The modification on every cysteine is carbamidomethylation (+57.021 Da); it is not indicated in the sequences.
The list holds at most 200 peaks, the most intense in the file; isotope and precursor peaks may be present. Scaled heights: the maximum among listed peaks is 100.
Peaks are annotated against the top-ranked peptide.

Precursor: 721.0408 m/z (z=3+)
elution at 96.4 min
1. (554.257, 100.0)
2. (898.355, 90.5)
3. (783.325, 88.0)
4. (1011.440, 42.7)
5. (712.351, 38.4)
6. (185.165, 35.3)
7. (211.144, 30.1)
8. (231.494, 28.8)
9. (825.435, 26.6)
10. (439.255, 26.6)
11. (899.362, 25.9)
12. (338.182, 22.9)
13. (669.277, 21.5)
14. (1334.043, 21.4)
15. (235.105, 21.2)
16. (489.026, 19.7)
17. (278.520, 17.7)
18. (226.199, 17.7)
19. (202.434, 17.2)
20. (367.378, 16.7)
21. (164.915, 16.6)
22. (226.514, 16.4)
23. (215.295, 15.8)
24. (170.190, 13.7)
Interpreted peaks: 185.165 [a2], 211.144 [internal PL], 338.182 [y2], 439.255 [internal PLLD], 554.257 [y4], 669.277 [y5], 783.325 [y7], 898.355 [y8], 899.362 [y8 iso1], 1011.440 [y9]
ID: LVPLLDTGDIIIDGGN(+0.98)SEYR 90%
Modifications: deamidation on N16; Chemical formula: C95H153N23O34; Calculated mass: 2160.0950 Da; Error: +2.6 ppm; Share of listed intensity explained: 63%; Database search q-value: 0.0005; Protein's organism: Homo sapiens

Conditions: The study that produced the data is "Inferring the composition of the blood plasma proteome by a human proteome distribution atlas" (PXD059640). Source organism: Homo sapiens. The protein sample was treated with trypsin for digestion. Run on Q Exactive, fragmented with HCD.